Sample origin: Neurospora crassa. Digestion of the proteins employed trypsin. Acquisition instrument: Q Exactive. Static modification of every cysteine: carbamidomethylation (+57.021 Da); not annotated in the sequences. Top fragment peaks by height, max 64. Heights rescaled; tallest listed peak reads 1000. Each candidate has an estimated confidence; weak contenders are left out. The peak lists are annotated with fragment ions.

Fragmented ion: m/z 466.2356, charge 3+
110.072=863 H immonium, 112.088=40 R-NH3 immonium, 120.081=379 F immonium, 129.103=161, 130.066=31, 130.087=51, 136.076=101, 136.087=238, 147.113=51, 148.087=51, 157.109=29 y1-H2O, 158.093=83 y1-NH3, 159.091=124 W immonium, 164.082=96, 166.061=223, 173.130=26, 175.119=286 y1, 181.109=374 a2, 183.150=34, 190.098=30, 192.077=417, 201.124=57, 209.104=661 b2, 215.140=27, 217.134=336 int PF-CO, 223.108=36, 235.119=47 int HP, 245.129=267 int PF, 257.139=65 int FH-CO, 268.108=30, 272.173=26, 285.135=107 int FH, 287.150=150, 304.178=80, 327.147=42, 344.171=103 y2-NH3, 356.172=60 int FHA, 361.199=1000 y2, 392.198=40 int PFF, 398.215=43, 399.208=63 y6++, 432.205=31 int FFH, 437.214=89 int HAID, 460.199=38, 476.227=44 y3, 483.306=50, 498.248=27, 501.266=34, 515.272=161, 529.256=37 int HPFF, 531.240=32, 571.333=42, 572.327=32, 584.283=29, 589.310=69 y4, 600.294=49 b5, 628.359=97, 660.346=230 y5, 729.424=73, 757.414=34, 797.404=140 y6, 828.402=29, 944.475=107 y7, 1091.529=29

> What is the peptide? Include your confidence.
AHPFFHAIDWR, 99%

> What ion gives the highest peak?
The m/z 361.199 peak is y2, meaning the last 2 residues (WR), charge 1+.

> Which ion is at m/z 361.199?
m/z 361.199 = y2; the last 2 residues (WR), charge 1+.